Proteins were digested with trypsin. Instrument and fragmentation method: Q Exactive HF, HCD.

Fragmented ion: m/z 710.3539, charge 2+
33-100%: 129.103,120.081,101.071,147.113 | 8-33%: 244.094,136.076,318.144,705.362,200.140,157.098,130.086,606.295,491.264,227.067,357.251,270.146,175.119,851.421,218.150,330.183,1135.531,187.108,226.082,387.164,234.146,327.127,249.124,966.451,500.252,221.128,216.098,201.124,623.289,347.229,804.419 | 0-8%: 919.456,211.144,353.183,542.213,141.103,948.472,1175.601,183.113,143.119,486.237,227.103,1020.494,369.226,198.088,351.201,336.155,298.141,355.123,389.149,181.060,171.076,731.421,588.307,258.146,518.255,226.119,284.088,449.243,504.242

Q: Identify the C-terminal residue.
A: K = lysine.

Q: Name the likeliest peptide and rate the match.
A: GVQDTDVVDC(cam)LAK
How sure: near certain

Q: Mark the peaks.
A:
ion	m/z
Imm-Q	101.07
a2	129.10
y1-NH3	130.09
y1	147.11
b2	157.10
y2-H2O	200.14
y2-NH3	201.12
y2	218.15
y6(2+)	353.18
internal-DC(cam)L	389.15
y4	491.26
y5	606.30
y11-H2O(2+)	623.29
y6	705.36
y8	919.46
y9	1020.49
y10	1135.53

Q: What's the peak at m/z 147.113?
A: m/z 147.113 is assigned as y1, that is, the last residue (K), charge 1+.